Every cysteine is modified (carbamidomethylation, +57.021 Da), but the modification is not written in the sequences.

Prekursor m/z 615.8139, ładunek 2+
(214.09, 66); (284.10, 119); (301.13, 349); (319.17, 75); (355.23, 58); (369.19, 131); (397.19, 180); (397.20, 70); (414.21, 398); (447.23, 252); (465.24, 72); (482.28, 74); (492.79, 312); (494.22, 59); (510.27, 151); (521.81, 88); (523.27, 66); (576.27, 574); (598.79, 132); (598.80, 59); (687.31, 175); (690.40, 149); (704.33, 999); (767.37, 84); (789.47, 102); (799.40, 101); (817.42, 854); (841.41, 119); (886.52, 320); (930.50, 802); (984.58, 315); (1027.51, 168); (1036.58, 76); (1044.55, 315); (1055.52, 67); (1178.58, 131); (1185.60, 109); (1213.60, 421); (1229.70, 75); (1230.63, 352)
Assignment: WNLLQEQGSR
Match probability: 0.99
Modifications: none | Formula: C53H83N17O17 | Calculated monoisotopic mass: 1229.6153 Da | Precursor error: -1.7 ppm | Matched intensity: 66% | Cleavages seen: 7 of 9 | Protein match: Keratin, type II cytoskeletal 75 (Krt75, Q8BGZ7) | Location: 182-191 | Measured neutral mass: 1229.613 Da | Order taken from the database: G8-R10
Peaks accounted for:
| m/z | ion |
|---|---|
| 319.17 | y3 |
| 447.23 | y4 |
| 576.27 | y5 |
| 704.33 | y6 |
| 817.42 | y7 |
| 930.50 | y8 |
| 1044.55 | y9 |
| 301.13 | b2 |
| 414.21 | b3 |
| 687.31 | y6-NH3 |
| 799.40 | y7-H2O |
| 1027.51 | y9-NH3 |
| 284.10 | b2-NH3 |
| 397.19 | b3-NH3 |
| 510.27 | b4-NH3 |
| 767.37 | b6-NH3 |
| 1230.63 | p |

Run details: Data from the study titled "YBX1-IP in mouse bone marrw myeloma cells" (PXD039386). Sampled organism(s): Mus musculus. Recorded for this sample: material: bone marrow myeloma cells; treatment: immunoprecipitation with anti-YBX1 antibody; extract: YBX1 immunoprecipitate, in-gel trypsin digest. The protease here was trypsin. Instrument used: Q Exactive HF. Fragmentation used: CID.